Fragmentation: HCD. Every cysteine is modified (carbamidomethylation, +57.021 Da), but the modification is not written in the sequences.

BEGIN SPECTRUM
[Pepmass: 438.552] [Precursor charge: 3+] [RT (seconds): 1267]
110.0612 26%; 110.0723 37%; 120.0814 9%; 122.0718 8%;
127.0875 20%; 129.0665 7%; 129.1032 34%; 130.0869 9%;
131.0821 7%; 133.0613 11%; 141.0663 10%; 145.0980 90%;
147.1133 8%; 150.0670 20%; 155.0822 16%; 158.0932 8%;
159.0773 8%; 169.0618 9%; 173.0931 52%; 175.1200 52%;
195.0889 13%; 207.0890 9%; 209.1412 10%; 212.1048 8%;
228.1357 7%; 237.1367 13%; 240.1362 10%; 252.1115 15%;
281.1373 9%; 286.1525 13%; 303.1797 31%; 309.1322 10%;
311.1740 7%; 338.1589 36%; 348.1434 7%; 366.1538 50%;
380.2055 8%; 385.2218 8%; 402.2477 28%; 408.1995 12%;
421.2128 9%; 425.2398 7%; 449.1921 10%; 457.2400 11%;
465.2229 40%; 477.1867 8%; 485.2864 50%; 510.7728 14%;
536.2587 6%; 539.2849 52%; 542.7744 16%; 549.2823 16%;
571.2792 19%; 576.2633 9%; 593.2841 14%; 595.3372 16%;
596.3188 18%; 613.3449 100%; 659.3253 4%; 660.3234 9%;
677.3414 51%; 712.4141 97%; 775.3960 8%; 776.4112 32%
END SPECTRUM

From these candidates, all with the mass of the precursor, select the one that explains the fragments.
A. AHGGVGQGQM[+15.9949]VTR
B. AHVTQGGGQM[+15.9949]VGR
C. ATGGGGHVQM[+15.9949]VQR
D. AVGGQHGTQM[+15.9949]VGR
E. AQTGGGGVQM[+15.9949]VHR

Pick C, ATGGGGHVQM[+15.9949]VQR.

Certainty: near certain
Matched peaks:
| m/z | ion |
|---|---|
| 110.0723 | imm. H |
| 145.0980 | a2 |
| 155.0822 | b2-H2O |
| 158.0932 | y1-NH3 |
| 173.0931 | b2 |
| 175.1200 | y1 |
| 212.1048 | b3-H2O |
| 252.1115 | int(GGH) |
| 286.1525 | y2-NH3 |
| 303.1797 | y2 |
| 309.1322 | int(GGGH) |
| 385.2218 | y3-NH3 |
| 402.2477 | y3 |
| 425.2398 | y7-CH4SO^2+ |
| 457.2400 | y7^2+ |
| 485.2864 | y4-CH4SO |
| 510.7728 | y10-CH4SO^2+ |
| 539.2849 | y11-CH4SO^2+ |
| 542.7744 | y10^2+ |
| 549.2823 | y4 |
| 571.2792 | y11^2+ |
| 613.3449 | y5-CH4SO |
| 660.3234 | y5-NH3 |
| 677.3414 | y5 |
| 712.4141 | y6-CH4SO |
| 776.4112 | y6 |